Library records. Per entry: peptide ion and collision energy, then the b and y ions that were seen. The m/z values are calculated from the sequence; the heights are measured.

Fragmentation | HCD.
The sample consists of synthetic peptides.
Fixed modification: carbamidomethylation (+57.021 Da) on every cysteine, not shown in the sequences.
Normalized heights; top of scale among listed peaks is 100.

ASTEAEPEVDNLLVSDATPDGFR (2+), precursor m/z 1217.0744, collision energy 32
peak 175.119 I=11 y(1), peak 322.187 I=4 y(2), peak 379.209 I=73 y(3), peak 389.167 I=14 b(4), peak 460.204 I=9 b(5), peak 589.246 I=15 b(6), peak 591.289 I=72 y(5), peak 692.336 I=23 y(6)
peak 763.373 I=48 y(7), peak 815.342 I=4 b(8), peak 878.400 I=20 y(8), peak 914.410 I=10 b(9), peak 922.955 I=17 y(17)^2, peak 965.432 I=100 y(9), peak 1064.501 I=67 y(10), peak 1177.585 I=56 y(11)
peak 1256.564 I=6 b(12), peak 1290.669 I=14 y(12), peak 1369.648 I=3 b(13), peak 1404.712 I=27 y(13), peak 1519.739 I=31 y(14), peak 1618.807 I=15 y(15), peak 1747.850 I=5 y(16), peak 1844.902 I=91 y(17)
peak 1973.945 I=8 y(18)

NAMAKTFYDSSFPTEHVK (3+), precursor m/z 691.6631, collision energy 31
peak 147.113 I=5 y(1), peak 186.087 I=24 b(2), peak 246.181 I=4 y(2), peak 317.128 I=14 b(3), peak 355.695 I=35 y(6)^2, peak 383.240 I=11 y(3), peak 388.165 I=8 b(4), peak 429.229 I=8 y(7)^2
peak 512.283 I=6 y(4), peak 516.260 I=3 b(5), peak 521.737 I=3 b(9)^2, peak 613.330 I=14 y(5), peak 617.308 I=4 b(6), peak 655.307 I=3 y(11)^2, peak 710.383 I=100 y(6), peak 764.376 I=5 b(7)
peak 843.412 I=3 y(14)^2, peak 857.452 I=17 y(7), peak 878.931 I=4 y(15)^2, peak 927.439 I=4 b(8), peak 944.484 I=16 y(8), peak 1031.516 I=11 y(9), peak 1042.466 I=5 b(9), peak 1129.498 I=3 b(10)
peak 1146.543 I=7 y(10), peak 1216.530 I=4 b(11), peak 1309.606 I=4 y(11), peak 1456.674 I=2 y(12), peak 1557.722 I=2 y(13)

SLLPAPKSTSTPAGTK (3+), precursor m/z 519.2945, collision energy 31
peak 147.113 I=4 y(1), peak 201.123 I=63 b(2), peak 237.140 I=2 y(5)^2, peak 248.160 I=1 y(2), peak 305.182 I=3 y(3), peak 314.207 I=7 b(3), peak 376.219 I=1 y(4), peak 473.272 I=12 y(5)
peak 489.267 I=7 y(10)^2, peak 537.793 I=80 y(11)^2, peak 573.312 I=18 y(12)^2, peak 574.320 I=5 y(6), peak 621.838 I=100 y(13)^2, peak 661.352 I=4 y(7), peak 678.380 I=28 y(14)^2, peak 762.399 I=6 y(8)
peak 849.431 I=22 y(9), peak 977.526 I=4 y(10), peak 1074.579 I=13 y(11), peak 1145.616 I=2 y(12)

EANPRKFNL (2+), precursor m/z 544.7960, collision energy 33
peak 132.102 I=8 y(1), peak 201.087 I=32 b(2), peak 246.145 I=15 y(2), peak 315.130 I=9 b(3), peak 348.693 I=2 b(6)^2, peak 387.735 I=19 y(6)^2, peak 393.213 I=2 y(3), peak 422.227 I=14 b(7)^2
peak 444.756 I=29 y(7)^2, peak 479.249 I=68 b(8)^2, peak 480.275 I=29 y(8)^2, peak 521.308 I=7 y(4), peak 568.284 I=5 b(5), peak 677.409 I=6 y(5), peak 696.379 I=22 b(6), peak 774.462 I=100 y(6)
peak 843.447 I=18 b(7), peak 888.505 I=43 y(7), peak 957.490 I=6 b(8), peak 959.542 I=7 y(8)

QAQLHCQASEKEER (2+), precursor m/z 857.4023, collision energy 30
peak 175.119 I=11 y(1), peak 200.103 I=4 b(2), peak 304.162 I=19 y(2), peak 328.162 I=16 b(3), peak 433.204 I=6 y(3), peak 441.246 I=5 b(4), peak 578.305 I=9 b(5), peak 637.283 I=24 y(10)^2
peak 690.342 I=4 y(5), peak 693.825 I=9 y(11)^2, peak 738.335 I=4 b(6), peak 757.854 I=9 y(12)^2, peak 777.374 I=10 y(6), peak 793.373 I=6 y(13)^2, peak 848.411 I=100 y(7), peak 866.394 I=3 b(7)
peak 937.431 I=1 b(8), peak 976.469 I=11 y(8), peak 1136.500 I=35 y(9), peak 1153.505 I=3 b(10), peak 1273.559 I=29 y(10), peak 1386.643 I=11 y(11)

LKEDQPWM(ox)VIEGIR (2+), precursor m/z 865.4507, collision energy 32
peak 175.119 I=28 y(1), peak 242.186 I=45 b(2), peak 288.203 I=3 y(2), peak 345.224 I=43 y(3), peak 371.229 I=36 b(3), peak 474.267 I=25 y(4), peak 486.256 I=29 b(4), peak 558.797 I=13 y(9)^2
peak 587.351 I=24 y(5), peak 614.314 I=36 b(5), peak 622.826 I=3 y(10)^2, peak 686.420 I=23 y(6), peak 711.367 I=3 b(6), peak 808.909 I=21 y(13)^2, peak 833.455 I=68 y(7), peak 897.446 I=4 b(7)
peak 1019.534 I=13 y(8), peak 1044.482 I=1 b(8), peak 1116.587 I=100 y(9), peak 1143.550 I=3 b(9), peak 1244.646 I=16 y(10), peak 1359.673 I=17 y(11), peak 1488.715 I=24 y(12)